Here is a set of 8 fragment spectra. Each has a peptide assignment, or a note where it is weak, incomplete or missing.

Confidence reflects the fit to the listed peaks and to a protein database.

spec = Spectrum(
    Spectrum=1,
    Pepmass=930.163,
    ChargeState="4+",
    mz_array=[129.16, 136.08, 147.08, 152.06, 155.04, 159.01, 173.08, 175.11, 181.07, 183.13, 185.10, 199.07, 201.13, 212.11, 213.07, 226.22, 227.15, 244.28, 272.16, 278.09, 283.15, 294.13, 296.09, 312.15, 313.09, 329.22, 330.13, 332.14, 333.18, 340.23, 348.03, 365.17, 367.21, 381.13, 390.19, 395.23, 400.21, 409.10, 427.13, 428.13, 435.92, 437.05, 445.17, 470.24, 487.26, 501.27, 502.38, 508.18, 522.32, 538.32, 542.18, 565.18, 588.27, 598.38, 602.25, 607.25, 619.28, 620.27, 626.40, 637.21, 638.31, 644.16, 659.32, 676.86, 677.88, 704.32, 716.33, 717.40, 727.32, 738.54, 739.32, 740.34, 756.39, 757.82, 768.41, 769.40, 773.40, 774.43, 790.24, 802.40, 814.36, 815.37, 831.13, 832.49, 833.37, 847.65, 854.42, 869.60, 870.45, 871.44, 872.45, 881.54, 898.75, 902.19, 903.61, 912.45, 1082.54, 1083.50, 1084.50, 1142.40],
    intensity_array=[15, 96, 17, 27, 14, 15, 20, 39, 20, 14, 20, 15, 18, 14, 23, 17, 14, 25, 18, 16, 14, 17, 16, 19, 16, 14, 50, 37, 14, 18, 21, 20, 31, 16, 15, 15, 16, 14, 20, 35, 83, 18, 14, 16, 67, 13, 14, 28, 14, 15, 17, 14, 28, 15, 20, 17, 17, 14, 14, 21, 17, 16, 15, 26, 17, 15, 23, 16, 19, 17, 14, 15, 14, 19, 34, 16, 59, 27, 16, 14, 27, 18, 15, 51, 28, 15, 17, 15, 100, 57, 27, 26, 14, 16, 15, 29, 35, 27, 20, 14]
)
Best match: unassigned

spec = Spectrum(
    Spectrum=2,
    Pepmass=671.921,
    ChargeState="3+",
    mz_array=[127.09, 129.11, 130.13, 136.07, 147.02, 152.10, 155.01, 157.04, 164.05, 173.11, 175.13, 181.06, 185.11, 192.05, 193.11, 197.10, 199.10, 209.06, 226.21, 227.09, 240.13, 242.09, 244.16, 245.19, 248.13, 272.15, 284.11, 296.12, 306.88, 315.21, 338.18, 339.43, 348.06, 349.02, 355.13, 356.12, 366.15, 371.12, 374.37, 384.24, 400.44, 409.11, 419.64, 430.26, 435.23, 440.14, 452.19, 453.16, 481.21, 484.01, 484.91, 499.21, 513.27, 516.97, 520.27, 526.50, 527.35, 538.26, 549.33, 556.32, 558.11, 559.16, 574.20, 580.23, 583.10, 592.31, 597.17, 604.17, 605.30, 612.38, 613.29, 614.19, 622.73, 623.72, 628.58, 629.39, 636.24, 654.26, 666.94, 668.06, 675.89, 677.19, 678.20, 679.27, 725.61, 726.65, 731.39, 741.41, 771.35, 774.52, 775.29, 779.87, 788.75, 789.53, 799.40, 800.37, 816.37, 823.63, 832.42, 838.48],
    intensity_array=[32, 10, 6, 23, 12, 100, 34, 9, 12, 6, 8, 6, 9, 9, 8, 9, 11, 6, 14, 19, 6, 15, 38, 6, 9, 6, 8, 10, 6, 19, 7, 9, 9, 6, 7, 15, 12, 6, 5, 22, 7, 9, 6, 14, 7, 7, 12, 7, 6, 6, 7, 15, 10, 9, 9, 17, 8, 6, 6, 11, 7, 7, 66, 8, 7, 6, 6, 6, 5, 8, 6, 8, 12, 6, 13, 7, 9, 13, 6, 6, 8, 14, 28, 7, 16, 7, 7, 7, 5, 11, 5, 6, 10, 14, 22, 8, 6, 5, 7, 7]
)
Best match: GPSPEGSSSSES[+79.9663]S[+79.9663]PEHAPK [30%]; GPSPEGSSSS[+79.9663]ESS[+79.9663]PEHAPK [15%]; GPSPEGSSS[+79.9663]SESS[+79.9663]PEHAPK [10%]; GPSPEGSS[+79.9663]SSESS[+79.9663]PEHAPK [10%]; anything else [35%]
The site of the modification is ambiguous.
Ions assigned for the first candidate: 127.09 a2, 129.11 y1-H2O, 147.02 y1, 155.01 b2, 227.09 y2-NH3 or y4^2+, 242.09 b3, 244.16 y2, 315.21 y3, 435.23 y4-NH3, 452.19 y4, 678.20 y6, 679.27 y6 iso1

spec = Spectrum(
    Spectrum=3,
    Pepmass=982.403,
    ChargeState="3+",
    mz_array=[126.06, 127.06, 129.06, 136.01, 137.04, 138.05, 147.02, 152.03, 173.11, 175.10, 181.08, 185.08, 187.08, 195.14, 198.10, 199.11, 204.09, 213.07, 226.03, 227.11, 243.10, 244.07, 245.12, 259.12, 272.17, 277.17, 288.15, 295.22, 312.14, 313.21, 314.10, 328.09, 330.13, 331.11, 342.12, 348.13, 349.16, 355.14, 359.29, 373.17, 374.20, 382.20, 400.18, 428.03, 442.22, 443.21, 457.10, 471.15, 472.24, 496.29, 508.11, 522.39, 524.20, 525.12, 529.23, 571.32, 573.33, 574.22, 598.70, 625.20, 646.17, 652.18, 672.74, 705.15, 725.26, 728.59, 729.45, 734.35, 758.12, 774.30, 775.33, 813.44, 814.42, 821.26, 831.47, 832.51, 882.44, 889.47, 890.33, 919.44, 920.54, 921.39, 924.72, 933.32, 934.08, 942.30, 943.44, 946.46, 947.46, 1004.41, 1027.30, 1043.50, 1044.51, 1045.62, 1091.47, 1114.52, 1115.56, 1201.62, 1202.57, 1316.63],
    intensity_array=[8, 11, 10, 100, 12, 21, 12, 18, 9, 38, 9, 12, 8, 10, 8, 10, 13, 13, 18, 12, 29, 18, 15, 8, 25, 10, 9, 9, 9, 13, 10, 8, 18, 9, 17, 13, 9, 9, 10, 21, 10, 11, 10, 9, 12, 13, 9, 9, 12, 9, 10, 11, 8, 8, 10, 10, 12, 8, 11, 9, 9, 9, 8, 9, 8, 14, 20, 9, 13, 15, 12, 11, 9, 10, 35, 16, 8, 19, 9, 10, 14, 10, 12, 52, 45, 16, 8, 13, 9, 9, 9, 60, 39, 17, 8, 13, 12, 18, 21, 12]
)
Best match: RSSS[+79.9663]NES[+79.9663]FSSNQSADSAPDEETLALR [10%]; RSSSNES[+79.9663]FS[+79.9663]SNQSADSAPDEETLALR [10%]; RSSSNES[+79.9663]FSS[+79.9663]NQSADSAPDEETLALR [10%]; RSSSNES[+79.9663]FSSNQS[+79.9663]ADSAPDEETLALR [10%]; anything else [60%]
The site of the modification is ambiguous.
Ions assigned for the first candidate: 129.06 a1, 175.10 y1, 288.15 y2, 359.29 y3, 400.18 b4-H3PO4, 472.24 y4, 573.33 y5, 813.44 y7-H2O, 831.47 y7, 832.51 y7 iso1, 946.46 y8, 947.46 y8 iso1, 1027.30 a8, 1043.50 y9, 1044.51 y9 iso1, 1114.52 y10, 1201.62 y11, 1316.63 y12

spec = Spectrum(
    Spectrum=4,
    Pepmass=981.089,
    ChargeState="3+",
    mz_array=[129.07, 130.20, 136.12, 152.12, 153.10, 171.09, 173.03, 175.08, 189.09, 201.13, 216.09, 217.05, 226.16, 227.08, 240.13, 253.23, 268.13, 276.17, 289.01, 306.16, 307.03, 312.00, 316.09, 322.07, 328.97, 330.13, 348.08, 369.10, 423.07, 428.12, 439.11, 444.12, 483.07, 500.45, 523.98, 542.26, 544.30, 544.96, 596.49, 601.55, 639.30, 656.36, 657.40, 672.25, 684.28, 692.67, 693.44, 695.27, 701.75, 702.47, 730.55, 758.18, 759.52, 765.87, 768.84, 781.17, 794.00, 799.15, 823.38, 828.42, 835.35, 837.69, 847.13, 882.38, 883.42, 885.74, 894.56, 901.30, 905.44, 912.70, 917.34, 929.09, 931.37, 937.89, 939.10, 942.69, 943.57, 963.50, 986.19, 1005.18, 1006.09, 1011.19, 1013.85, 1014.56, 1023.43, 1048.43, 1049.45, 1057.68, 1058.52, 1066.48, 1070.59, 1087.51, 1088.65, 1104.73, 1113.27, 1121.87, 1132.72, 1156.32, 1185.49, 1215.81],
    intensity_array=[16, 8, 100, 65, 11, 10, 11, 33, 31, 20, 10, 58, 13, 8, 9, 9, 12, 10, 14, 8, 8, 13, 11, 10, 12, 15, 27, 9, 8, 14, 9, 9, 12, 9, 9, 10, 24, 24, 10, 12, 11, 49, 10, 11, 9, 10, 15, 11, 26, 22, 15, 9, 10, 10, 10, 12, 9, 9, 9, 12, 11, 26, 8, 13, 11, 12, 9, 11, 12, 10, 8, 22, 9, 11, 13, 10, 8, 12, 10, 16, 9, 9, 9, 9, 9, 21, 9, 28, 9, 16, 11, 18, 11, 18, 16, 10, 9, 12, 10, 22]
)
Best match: SEVTS[+79.9663]QSGLSNSS[+79.9663]DSLDSSTRPPSVTR [35%]; SEVT[+79.9663]SQSGLSNSS[+79.9663]DSLDSSTRPPSVTR [35%]; SEVTS[+79.9663]QSGLSNS[+79.9663]SDSLDSSTRPPSVTR [10%]; SEVT[+79.9663]SQSGLSNS[+79.9663]SDSLDSSTRPPSVTR [10%]
The site of the modification is ambiguous.
Protein: Disks large-associated protein 4 (Dlgap4, B1AZP2)
Ions assigned for the first candidate: 175.08 y1, 189.09 a2, 217.05 b2, 276.17 y2, 316.09 b3, 656.36 y6, 657.40 y6 iso1, 701.75 y13^2+, 759.52 y14^2+, 799.15 b7, 1087.51 y10, 1088.65 y10 iso1

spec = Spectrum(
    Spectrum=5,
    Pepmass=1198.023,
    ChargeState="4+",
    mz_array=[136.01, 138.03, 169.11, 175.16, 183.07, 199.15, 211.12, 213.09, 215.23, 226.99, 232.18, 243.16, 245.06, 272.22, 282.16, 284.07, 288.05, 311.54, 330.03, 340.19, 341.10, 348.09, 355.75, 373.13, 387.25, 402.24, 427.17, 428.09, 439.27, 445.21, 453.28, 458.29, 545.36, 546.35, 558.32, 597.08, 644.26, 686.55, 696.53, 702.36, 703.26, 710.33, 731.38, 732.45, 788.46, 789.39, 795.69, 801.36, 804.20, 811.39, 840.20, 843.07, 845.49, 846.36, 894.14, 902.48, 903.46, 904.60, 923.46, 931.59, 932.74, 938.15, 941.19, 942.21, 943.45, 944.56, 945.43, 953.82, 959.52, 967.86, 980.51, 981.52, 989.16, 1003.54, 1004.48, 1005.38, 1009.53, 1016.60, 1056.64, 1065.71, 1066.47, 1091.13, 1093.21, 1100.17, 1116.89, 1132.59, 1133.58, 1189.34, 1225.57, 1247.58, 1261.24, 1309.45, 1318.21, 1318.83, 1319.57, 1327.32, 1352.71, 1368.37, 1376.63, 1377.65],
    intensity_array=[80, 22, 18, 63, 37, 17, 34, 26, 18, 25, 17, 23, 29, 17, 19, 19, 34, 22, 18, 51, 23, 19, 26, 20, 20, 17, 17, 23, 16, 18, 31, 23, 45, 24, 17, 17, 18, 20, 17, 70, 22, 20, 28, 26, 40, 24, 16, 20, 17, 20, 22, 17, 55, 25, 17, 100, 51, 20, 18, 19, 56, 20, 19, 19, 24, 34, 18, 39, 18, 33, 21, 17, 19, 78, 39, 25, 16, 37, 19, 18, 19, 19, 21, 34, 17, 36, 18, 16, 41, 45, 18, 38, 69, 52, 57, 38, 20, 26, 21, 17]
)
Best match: not identified

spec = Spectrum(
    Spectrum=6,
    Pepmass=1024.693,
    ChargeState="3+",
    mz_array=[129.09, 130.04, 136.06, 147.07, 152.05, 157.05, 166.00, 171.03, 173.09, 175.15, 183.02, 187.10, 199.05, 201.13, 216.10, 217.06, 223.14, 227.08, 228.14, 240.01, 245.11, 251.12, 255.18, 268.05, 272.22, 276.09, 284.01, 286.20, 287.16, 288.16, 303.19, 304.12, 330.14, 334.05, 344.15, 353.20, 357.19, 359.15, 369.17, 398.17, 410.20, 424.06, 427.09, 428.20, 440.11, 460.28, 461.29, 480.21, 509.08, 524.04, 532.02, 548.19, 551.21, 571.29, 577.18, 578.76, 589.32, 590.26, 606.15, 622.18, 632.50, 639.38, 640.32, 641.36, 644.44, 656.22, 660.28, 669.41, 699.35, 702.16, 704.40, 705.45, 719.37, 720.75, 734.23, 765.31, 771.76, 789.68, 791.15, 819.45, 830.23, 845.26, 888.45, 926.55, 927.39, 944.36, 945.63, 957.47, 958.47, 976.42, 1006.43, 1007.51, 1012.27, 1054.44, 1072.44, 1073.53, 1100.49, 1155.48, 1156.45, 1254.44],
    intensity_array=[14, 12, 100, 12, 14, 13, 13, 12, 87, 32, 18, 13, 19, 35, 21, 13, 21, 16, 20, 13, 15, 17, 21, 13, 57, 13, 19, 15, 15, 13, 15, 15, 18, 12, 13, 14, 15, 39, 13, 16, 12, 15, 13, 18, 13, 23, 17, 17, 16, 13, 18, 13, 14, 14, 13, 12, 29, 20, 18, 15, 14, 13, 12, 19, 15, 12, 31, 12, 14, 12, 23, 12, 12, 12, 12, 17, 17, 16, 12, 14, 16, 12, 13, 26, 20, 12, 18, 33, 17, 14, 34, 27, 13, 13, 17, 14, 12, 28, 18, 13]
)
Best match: unknown

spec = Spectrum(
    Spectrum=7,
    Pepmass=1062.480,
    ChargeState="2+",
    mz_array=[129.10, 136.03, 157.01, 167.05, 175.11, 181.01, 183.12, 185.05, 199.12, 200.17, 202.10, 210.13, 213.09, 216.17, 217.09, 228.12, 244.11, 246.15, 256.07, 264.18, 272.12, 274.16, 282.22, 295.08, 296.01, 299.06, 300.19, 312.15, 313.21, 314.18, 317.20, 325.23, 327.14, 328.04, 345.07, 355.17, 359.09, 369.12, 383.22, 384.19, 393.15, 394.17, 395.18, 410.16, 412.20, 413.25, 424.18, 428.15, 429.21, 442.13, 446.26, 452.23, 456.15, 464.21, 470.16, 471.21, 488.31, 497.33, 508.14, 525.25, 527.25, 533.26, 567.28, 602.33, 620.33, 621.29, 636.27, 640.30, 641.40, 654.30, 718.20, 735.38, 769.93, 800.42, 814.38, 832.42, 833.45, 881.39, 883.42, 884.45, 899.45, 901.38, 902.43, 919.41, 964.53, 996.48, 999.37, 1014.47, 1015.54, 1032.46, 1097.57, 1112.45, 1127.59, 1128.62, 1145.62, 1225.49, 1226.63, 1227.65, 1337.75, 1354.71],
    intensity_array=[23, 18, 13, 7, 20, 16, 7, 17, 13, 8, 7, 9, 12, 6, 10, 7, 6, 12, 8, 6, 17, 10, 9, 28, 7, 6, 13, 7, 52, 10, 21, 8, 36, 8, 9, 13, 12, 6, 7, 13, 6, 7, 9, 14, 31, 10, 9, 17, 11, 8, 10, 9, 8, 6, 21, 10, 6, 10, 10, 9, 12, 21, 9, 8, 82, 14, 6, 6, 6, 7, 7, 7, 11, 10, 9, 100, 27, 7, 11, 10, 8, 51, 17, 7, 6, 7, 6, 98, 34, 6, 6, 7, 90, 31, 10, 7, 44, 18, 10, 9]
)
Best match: ESGVDPSQVLLS[+79.9663]PDSSEAAR [99%]
Protein: Sperm-associated antigen 1 (Spag1, Q80ZX8)
Order not fixed by the main ion series: E1-S2, V4-D5, P6-Q8
Ions assigned: 175.11 y1, 199.12 b2-H2O, 217.09 b2, 228.12 y2-H2O, 246.15 y2 or a3, 256.07 b3-H2O, 274.16 b3, 300.19 y3-NH3, 317.20 y3, 355.17 b4-H2O, 446.26 y4, 470.16 b5-H2O, 488.31 b5, 533.26 y5, 567.28 b6-H2O, 602.33 y6-H2O, 620.33 y6, 621.29 y6 iso1, 654.30 b7-H2O, 735.38 y7, 769.93 y15-H3PO4^2+, 800.42 b8, 814.38 y8-H2O, 832.42 y8, 833.45 y8 iso1, 881.39 b9-H2O, 899.45 b9, 901.38 y9-H3PO4, 902.43 y9-H3PO4 iso1, 999.37 y9, 1014.47 y10-H3PO4, 1015.54 y10-H3PO4 iso1, 1097.57 a11, 1112.45 y10, 1127.59 y11-H3PO4, 1128.62 y11-H3PO4 iso1, 1225.49 y11, 1226.63 y12-H3PO4, 1227.65 y12-H3PO4 iso1, 1354.71 y13-H3PO4

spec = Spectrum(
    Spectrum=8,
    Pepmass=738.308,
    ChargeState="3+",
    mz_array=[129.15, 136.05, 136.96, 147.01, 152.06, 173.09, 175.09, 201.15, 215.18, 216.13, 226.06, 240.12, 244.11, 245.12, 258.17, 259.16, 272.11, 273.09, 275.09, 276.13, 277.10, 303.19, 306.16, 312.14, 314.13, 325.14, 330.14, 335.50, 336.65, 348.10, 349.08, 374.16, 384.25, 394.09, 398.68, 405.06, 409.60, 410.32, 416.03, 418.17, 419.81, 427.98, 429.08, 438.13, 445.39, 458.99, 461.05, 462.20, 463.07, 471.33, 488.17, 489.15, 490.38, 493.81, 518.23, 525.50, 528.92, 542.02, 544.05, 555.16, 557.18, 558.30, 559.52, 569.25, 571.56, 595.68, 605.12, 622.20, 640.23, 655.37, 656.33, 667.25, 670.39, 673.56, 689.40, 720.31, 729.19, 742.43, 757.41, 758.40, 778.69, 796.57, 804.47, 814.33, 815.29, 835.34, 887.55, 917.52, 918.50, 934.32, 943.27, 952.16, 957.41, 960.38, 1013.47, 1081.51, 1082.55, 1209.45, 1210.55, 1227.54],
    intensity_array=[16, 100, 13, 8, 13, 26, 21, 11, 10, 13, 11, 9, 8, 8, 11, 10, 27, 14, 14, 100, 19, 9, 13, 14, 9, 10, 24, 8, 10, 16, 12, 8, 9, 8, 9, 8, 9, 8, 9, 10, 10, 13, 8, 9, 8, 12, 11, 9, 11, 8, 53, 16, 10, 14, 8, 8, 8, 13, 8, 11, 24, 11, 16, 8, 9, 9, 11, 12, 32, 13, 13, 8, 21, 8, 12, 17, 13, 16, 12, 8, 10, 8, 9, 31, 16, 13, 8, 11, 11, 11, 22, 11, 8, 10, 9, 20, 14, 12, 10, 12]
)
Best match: no confident match

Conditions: Origin (species): Mus musculus. Instrument for these spectra: Orbitrap Fusion Lumos. Fragments were measured at unit resolution, so match them within 0.5 m/z.